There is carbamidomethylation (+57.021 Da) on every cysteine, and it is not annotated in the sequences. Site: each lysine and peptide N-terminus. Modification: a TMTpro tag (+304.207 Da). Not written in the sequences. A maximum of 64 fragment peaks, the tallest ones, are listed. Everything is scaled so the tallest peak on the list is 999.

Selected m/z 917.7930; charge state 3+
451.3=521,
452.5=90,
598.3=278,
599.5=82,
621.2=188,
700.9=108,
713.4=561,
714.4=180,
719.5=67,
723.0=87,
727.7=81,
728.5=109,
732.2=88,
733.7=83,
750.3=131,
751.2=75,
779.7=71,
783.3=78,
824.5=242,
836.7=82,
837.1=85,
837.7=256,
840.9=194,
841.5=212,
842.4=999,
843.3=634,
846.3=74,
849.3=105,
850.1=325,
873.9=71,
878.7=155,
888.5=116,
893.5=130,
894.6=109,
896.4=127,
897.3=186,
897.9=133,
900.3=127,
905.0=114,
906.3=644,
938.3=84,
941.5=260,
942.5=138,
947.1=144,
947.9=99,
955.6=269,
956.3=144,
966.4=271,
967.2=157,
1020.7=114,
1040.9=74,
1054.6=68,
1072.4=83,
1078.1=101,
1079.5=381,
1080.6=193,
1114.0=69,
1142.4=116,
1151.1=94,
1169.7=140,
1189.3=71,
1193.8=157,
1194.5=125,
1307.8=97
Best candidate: TSQESELNNM[Oxidation]QDLVEDFK
Posterior probability: 0.99
PTMs: oxidation on M10
Monoisotopic mass: 2750.3566 Da
Precursor mass error: +0.2 ppm
Explained intensity: 63%
Bonds covered: 14 of 17
Organism: Mus musculus
Measured neutral mass: 2750.357 Da
Order not shown by the fragments: T1-Q3, S5-E6
Peak annotations:
m/z 451.3: y1
m/z 452.5: y1 13C
m/z 598.3: y2
m/z 621.2: b3
m/z 713.4: y3
m/z 714.4: y3 13C
m/z 723.0: y9++
m/z 727.7: b10++
m/z 750.3: b4
m/z 751.2: b4 13C
m/z 779.7: y10++
m/z 824.5: y4-H2O
m/z 837.1: y11++
m/z 842.4: y4
m/z 843.3: y4 13C
m/z 849.3: b12++
m/z 893.5: y12++
m/z 906.3: b13++
m/z 941.5: y5
m/z 942.5: y5 13C
m/z 955.6: b14++
m/z 966.4: b6
m/z 967.2: b6 13C
m/z 1054.6: y6
m/z 1079.5: b7
m/z 1080.6: b7 13C
m/z 1151.1: b17++
m/z 1169.7: y7
m/z 1193.8: b8

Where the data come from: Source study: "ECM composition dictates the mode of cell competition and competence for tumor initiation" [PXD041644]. The sample was taken from Mus musculus. Quantitative proteomics of mouse ear and back skin dermis, with and without oncogenic SmoM2 expression, to test whether dermis composition differs between skin regions and affects basal cell carcinoma initiation. The 12 samples were TMT-labelled, pooled and fractionated. Recorded for this sample: material: dermis. Proteins were proteolysed with trypsin. MS2 spectra: CID, acquired on Orbitrap Fusion Lumos. Expect fragment mass errors of up to 0.5 m/z.